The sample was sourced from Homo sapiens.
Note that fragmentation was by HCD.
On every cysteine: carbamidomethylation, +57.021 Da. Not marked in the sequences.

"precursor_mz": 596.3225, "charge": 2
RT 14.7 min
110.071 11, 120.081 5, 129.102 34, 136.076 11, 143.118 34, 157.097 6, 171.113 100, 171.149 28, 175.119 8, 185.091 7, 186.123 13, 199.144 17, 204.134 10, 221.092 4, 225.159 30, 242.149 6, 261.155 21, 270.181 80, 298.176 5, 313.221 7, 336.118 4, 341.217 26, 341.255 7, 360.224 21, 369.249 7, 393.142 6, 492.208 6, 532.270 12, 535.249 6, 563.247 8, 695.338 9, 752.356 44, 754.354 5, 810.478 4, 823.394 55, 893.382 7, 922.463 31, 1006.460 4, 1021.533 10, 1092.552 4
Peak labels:
204.134  y2
261.155  y3
360.224  y4
532.270  y6
695.338  y7
752.356  y8
823.394  y9
922.463  y10
1021.533  y11
171.113  b2
270.181  b3
369.249  b4
186.123  y2-H2O
143.118  a2
341.255  a4
129.102  int VG-CO
157.097  int VG
171.149  int VV-CO
199.144  int VV
221.092  int GY
336.118  int YGD
341.217  int AVVA
393.142  int GYGD
136.076  imm Y
Proposed sequence: VAVVAGYGDVGKG
Probability: 99%
Alternative assignments: none found
PTMs: none
Chemical formula: C53H86N14O17
Error: +0.8 ppm
Bond coverage: 9 of 12
Precursor neutral mass: 1190.630 Da
Order taken from the database: V1-A2, G8-D9, K12-G13